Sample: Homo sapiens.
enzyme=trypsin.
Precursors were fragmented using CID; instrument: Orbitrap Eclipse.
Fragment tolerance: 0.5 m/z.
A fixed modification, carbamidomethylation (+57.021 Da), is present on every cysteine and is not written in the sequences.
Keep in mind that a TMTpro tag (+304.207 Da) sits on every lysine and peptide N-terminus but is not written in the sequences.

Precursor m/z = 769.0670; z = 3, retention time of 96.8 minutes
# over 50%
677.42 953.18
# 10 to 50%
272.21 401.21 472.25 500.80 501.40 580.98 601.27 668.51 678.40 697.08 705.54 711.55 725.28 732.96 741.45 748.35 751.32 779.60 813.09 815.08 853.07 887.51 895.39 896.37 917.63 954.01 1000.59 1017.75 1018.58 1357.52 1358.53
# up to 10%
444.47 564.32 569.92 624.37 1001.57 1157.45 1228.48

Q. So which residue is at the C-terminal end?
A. R, arginine.

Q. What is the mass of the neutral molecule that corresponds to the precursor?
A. The calculation (m/z − 1.00728) × 3 returns 2304.179 Da.

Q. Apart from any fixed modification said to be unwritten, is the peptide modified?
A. No, nothing to report.

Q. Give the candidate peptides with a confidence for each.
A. STAIPLLCSYFFEAEPR
How sure: very strong, 99%
Other possibilities: n/a

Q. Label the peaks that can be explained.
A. y2 = 272.21, y3 = 401.21, b6^2+ = 444.47, y4 = 472.25, b7^2+ = 500.80, b3 = 564.32, b8^2+ = 580.98, y5 = 601.27, b9^2+ = 624.37, b4 = 677.42, b4 M+1 = 678.40, b10-H2O^2+ = 697.08, y6 = 748.35, b11^2+ = 779.60, y13^2+ = 815.08, b12^2+ = 853.07, b6 = 887.51, y7 = 895.39, y7 M+1 = 896.37, b13^2+ = 917.63, b14^2+ = 953.18, b7 = 1000.59, b7 M+1 = 1001.57, b15^2+ = 1017.75

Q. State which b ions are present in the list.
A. b3, b4, b6, b7, b8, b9, b11, b12, b13, b14 and b15.

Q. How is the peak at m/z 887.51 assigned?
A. The ion b6 accounts for m/z 887.51: the first 6 residues (STAIPL), charge 1+.

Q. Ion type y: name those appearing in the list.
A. y2, y3, y4, y5, y6, y7 and y13.

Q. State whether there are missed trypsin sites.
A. No site was missed.